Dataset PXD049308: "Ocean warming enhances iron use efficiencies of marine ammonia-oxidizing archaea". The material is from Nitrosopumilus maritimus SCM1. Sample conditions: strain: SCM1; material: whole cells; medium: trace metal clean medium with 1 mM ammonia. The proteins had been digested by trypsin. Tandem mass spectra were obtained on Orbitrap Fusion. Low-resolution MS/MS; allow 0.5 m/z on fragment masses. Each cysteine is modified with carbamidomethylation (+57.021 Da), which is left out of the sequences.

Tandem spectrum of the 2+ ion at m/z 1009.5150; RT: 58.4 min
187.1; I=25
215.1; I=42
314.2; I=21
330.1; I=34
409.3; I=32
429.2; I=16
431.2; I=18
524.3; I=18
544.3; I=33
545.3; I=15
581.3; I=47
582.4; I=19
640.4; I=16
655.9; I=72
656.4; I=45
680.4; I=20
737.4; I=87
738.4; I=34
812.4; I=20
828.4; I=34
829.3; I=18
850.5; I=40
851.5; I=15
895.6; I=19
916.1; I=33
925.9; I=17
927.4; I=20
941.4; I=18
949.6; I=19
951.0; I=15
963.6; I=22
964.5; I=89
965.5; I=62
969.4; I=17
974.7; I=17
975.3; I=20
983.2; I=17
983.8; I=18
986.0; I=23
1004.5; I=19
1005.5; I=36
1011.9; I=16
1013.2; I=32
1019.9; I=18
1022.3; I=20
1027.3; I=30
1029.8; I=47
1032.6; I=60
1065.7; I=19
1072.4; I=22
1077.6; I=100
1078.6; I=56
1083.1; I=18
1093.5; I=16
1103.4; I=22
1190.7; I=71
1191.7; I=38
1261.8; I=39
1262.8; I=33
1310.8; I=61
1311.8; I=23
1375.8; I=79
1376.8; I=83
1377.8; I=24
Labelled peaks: a2 = 187.1 | b2 = 215.1 | b3 = 314.2 | y3 = 409.3 | b4 = 429.2 | y4 = 524.3 | b5 = 544.3 | b5 13C = 545.3 | y5 = 581.3 | y5 13C = 582.4 | y6 = 680.4 | y7 = 737.4 | y7 13C = 738.4 | b8 = 828.4 | b8 13C = 829.3 | y8 = 850.5 | y8 13C = 851.5 | b9 = 941.4 | y9 = 964.5 | y9 13C = 965.5 | y10 = 1077.6 | y10 13C = 1078.6 | y11 = 1190.7 | y11 13C = 1191.7 | y12 = 1261.8 | y12 13C = 1262.8 | y13 = 1375.8 | y13 13C = 1376.8
Proposed sequence: DVVDDVNALLNLGVGDAYR (confidence 0.99)
Mods: none
Elemental formula: C87H140N24O31
Error: +1.9 ppm
Protein match: Zinc-ribbon domain-containing protein (Nmar_1188, A9A5S9)
Species: Nitrosopumilus maritimus